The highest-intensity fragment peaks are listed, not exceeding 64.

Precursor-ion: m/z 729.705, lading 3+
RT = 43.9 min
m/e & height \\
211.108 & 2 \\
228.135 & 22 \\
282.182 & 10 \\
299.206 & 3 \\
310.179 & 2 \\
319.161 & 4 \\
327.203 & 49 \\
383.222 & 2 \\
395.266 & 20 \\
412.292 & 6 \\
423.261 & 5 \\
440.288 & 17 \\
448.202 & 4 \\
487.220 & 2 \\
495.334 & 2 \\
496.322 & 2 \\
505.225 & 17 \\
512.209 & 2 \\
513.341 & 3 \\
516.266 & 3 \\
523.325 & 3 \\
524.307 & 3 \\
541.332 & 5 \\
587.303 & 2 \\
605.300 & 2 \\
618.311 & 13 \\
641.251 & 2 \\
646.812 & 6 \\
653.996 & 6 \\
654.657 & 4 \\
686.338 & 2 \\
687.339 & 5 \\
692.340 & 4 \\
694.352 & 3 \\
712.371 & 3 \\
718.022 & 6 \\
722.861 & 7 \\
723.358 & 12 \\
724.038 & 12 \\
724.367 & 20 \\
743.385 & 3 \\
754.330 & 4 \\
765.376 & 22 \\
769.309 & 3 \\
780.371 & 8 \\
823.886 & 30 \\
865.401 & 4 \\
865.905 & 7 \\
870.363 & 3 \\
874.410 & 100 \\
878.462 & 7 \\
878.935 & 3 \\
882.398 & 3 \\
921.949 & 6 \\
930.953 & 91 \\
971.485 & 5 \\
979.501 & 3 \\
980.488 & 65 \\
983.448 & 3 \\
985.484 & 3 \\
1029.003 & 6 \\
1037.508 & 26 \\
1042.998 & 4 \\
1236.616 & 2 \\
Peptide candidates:
  INVLTSDAHEQTLFLGEDGK (prob. 99%)
Modifications: none
Molecular formula: C95H151N25O34
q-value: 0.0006
Residues the ladder does not order: E10-Q11, D18-K20
Assignments: 211.108 -> b(2)-17, 228.135 -> b(2), 299.206 -> a(3), 310.179 -> b(3)-17, 319.161 -> y(3), 327.203 -> b(3), 412.292 -> a(4), 423.261 -> b(4)-17, 440.288 -> b(4), 448.202 -> y(4), 487.220 -> y(5)-18, 505.225 -> y(5), 513.341 -> a(5), 523.325 -> b(5)-18, 524.307 -> b(5)-17, 541.332 -> b(5), 618.311 -> y(6), 646.812 -> b(12)-17^2, 653.996 -> y(18)^3, 687.339 -> y(12)^2, 722.861 -> y(13)^2, 723.358 -> y(13)^2 isotope, 765.376 -> y(7), 780.371 -> y(14)^2, 823.886 -> y(15)^2, 865.401 -> y(16)-18^2, 865.905 -> y(16)-17^2, 874.410 -> y(16)^2, 878.462 -> y(8), 921.949 -> y(17)-18^2, 930.953 -> y(17)^2, 971.485 -> y(18)-18^2, 979.501 -> y(9), 980.488 -> y(18)^2, 1029.003 -> y(19)-17^2, 1037.508 -> y(19)^2, 1236.616 -> y(11)

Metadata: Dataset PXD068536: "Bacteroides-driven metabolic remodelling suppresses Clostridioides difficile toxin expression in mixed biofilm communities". Source species: Phocaeicola dorei CL02T00C15. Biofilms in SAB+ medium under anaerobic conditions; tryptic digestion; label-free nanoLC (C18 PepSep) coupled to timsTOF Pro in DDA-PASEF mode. The sample: strain: CL02T00C15; medium: SAB+ broth. Peptides were produced with trypsin as the protease. What were the spectra measured on? timsTOF Pro.